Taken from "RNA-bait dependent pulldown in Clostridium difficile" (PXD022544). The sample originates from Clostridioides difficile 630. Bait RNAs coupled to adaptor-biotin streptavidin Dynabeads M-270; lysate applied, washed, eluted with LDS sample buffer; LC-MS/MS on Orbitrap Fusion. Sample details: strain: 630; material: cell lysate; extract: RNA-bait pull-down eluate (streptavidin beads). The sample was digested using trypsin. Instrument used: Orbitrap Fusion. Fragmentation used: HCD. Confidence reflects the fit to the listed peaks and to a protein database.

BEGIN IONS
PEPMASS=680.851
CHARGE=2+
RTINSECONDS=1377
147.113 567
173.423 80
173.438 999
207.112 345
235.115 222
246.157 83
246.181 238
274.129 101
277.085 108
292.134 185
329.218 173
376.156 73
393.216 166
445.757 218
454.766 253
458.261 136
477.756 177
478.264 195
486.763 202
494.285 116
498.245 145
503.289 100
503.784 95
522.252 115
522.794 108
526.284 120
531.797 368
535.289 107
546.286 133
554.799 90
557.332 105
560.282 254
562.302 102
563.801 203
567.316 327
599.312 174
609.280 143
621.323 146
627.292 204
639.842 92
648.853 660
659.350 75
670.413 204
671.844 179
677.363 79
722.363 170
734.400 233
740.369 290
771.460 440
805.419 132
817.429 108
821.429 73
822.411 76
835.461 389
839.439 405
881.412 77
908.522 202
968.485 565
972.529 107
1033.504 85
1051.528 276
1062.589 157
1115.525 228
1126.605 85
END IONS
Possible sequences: {"YAGPHTLVEM[Oxidation]VK": 0.99}
Matched intensity: 71%; Taxon: Clostridioides difficile; Precursor neutral mass: 1359.687 Da; Order not shown by the fragments: none
Labelled peaks:
mz,ion
147.113,y1
207.112,a2
246.181,y2
277.085,internal EM[Oxidation]
292.134,b3
329.218,y3-CH4SO
376.156,internal VEM[Oxidation]
393.216,y3
454.766,y8-CH4SO 2+
458.261,y4-CH4SO
477.756,y8-H2O 2+
486.763,y8 2+
503.289,y9-CH4SO 2+
522.252,y4
526.284,y9-H2O 2+
531.797,y10-CH4SO 2+
535.289,y9 2+
554.799,y10-H2O 2+
557.332,y5-CH4SO
563.801,y10 2+
567.316,y11-CH4SO 2+
599.312,y11 2+
609.280,b6-H2O
621.323,y5
627.292,b6
648.853,parent-CH4SO 2+
670.413,y6-CH4SO
671.844,parent-H2O 2+
677.363,internal PHTLVE
722.363,b7-H2O
734.400,y6
740.369,b7
771.460,y7-CH4SO
821.429,b8-H2O
835.461,y7
839.439,b8
908.522,y8-CH4SO
968.485,b9
972.529,y8
1062.589,y10-CH4SO
1115.525,b10
1126.605,y10